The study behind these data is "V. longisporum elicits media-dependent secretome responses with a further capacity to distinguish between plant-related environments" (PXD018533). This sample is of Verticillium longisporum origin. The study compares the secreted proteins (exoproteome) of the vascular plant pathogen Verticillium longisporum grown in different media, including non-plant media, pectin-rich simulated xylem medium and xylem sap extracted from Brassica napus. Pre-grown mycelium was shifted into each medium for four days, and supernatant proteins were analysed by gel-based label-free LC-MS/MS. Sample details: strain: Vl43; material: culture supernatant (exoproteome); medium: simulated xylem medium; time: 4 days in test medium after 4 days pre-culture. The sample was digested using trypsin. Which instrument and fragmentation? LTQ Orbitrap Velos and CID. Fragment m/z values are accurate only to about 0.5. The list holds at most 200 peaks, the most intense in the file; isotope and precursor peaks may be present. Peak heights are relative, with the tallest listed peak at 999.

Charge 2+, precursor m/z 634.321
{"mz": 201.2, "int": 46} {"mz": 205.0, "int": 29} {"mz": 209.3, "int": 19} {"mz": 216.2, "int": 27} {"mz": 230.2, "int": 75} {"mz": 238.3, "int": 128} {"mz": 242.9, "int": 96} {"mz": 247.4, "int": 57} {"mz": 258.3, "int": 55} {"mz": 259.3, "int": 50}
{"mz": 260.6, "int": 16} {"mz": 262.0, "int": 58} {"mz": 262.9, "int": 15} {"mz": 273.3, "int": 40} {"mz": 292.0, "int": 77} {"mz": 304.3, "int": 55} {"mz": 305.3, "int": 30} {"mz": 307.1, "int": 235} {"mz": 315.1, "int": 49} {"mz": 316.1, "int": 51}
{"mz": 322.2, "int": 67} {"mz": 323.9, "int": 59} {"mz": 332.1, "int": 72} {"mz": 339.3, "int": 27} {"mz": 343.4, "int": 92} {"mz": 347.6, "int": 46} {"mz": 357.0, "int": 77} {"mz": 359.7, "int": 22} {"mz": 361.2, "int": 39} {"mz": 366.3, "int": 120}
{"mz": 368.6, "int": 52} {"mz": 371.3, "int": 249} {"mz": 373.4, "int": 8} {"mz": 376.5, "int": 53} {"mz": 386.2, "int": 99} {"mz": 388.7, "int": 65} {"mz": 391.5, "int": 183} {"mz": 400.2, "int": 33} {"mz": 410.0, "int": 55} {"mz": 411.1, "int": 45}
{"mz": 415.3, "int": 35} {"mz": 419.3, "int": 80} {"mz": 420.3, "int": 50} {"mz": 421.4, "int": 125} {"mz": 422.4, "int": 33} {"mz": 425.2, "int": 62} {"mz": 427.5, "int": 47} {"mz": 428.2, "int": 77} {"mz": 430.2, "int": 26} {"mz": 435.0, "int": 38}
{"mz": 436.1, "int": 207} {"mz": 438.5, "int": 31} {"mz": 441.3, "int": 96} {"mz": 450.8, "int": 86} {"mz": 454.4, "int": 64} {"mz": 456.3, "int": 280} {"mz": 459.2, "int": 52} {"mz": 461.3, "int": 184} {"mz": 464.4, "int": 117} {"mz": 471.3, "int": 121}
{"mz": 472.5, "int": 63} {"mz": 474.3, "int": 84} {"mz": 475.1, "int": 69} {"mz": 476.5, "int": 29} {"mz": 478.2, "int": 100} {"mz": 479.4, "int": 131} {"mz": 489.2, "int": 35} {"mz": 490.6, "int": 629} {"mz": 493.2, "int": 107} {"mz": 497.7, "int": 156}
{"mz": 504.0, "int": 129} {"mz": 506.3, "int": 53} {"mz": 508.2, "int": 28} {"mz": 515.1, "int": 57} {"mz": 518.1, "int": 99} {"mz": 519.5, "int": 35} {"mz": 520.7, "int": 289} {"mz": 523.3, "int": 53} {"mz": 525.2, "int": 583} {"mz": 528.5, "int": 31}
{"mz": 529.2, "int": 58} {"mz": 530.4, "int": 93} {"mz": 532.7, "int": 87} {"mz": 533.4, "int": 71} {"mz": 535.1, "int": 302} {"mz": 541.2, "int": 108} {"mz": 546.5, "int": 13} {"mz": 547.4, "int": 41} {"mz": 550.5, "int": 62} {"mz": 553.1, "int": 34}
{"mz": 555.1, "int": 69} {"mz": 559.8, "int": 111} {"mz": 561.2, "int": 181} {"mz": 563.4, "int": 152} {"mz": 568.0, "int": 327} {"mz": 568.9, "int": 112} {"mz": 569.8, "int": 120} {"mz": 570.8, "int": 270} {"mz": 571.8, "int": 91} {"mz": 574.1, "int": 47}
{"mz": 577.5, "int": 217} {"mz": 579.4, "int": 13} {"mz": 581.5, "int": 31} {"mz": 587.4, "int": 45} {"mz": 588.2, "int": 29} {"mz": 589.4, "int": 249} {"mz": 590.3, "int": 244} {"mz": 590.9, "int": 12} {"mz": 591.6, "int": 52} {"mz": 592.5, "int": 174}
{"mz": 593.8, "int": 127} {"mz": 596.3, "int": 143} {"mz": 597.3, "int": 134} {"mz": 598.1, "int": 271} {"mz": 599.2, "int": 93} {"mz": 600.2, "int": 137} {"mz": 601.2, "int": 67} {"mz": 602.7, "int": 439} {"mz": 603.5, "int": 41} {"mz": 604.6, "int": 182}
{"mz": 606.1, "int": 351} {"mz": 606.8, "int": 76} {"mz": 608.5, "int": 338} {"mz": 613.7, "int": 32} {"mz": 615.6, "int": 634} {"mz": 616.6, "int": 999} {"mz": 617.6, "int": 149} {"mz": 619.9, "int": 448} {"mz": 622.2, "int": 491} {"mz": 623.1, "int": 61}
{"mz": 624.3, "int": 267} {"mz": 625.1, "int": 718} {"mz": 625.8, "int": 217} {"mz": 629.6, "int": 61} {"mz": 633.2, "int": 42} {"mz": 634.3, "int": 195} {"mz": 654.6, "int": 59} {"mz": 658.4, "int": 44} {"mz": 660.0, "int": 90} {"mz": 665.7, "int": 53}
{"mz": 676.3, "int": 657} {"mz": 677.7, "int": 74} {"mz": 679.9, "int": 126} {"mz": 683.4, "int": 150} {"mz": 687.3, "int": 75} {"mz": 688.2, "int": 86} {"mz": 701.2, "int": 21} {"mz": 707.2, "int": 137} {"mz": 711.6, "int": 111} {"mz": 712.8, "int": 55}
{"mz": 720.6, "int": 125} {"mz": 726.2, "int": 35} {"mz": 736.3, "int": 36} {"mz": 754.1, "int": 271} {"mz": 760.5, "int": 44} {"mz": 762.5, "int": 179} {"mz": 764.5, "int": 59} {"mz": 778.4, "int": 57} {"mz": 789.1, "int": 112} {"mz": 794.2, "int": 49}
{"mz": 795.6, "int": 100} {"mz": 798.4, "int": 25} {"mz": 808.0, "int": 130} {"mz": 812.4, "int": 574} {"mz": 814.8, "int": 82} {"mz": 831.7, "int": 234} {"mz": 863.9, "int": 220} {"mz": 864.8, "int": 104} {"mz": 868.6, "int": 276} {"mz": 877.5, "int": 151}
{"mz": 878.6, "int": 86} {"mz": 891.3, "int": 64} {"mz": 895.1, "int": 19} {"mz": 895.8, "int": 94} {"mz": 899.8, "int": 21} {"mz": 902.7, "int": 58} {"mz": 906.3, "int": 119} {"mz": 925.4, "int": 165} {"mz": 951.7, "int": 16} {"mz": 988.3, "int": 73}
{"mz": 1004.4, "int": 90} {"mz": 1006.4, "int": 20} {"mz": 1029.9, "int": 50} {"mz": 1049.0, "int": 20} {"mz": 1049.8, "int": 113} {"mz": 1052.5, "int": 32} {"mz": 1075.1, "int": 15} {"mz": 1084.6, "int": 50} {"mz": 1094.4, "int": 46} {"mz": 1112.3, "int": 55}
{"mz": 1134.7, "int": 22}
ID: AFM[Oxidation]LIDAVESR - 99%
Modified residues: oxidation on M3
Molecular formula: C55H90N14O18S
Calculated monoisotopic mass: 1266.6278 Da
Intensity explained: 13%
Observed mass: 1266.627 Da
Specificity: one end was not made by the enzyme
Stretches of unproven order: A1-F2, E9-R11
Annotation:
625.1 → p-H2O^2+
676.3 → y6
525.2 → y9^2+
461.3 → b4-H2O
561.2 → y5
592.5 → b5
877.5 → b8
479.4 → b4
366.3 → b3
878.6 → b8 isotope
778.4 → b7
201.2 → b2-H2O